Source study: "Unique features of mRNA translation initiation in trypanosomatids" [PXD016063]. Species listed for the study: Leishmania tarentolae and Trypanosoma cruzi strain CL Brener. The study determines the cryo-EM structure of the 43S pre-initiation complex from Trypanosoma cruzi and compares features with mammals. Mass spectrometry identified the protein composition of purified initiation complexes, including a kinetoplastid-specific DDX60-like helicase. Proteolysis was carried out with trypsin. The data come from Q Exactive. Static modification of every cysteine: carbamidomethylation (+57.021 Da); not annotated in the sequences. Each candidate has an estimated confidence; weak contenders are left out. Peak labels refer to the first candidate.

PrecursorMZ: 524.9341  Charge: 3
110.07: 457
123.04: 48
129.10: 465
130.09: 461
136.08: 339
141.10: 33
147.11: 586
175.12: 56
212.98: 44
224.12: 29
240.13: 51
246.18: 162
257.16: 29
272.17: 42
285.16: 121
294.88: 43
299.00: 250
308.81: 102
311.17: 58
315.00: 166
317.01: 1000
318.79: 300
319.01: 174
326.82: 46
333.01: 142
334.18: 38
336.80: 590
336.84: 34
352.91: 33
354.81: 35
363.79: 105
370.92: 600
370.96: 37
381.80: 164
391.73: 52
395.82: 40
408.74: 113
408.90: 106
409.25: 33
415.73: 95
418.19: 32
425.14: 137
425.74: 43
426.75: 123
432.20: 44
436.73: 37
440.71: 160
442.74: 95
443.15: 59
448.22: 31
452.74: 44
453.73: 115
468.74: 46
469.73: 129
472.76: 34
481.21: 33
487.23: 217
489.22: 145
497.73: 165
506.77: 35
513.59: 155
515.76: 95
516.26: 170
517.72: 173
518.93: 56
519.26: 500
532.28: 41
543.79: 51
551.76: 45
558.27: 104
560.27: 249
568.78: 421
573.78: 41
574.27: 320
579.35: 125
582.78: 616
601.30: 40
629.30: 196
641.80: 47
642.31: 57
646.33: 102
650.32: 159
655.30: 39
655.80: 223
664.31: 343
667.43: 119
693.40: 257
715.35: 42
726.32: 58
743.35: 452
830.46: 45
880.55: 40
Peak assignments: 147.11 -> y1 +K; 246.18 -> y2 +V; 409.25 -> y3 +Y; 579.35 -> y5 +GL; 693.40 -> y6 +N; 830.46 -> y7 +H; 415.73 -> y7²⁺; 472.76 -> y8²⁺ +N; 543.79 -> y10²⁺ +AA; 601.30 -> y11²⁺ +D; 487.23 -> b4; 558.27 -> b5 +A; 629.30 -> b6 +A; 743.35 -> b7 +N; 440.71 -> b8²⁺ +H; 497.73 -> b9²⁺ +N; 582.78 -> b11²⁺ +GL; 664.31 -> b12²⁺ +Y; 129.10 -> y1-H2O; 130.09 -> y1-NH3; 726.32 -> b7-NH3; 432.20 -> b8-NH3²⁺; 489.22 -> b9-NH3²⁺; 517.72 -> b10-NH3²⁺; 573.78 -> b11-H2O²⁺; 574.27 -> b11-NH3²⁺; 655.30 -> b12-H2O²⁺; 655.80 -> b12-NH3²⁺; 715.35 -> a7; 518.93 -> precursor-H2O³⁺; 519.26 -> precursor-NH3³⁺; 285.16 -> int(NGL); 334.18 -> int(GLY); 448.22 -> int(NGLY); 110.07 -> immonium H; 136.08 -> immonium Y
Top hit: QRSDAANHNGLYVK
Match probability: 99%
Other possibilities: none in contention
Chemical formula: C66H105N23O22
Monoisotopic mass: 1571.7805 Da
Error: +0.0 ppm
Backbone bonds with an ion: 10 of 13
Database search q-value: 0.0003
Precursor neutral mass: 1571.780 Da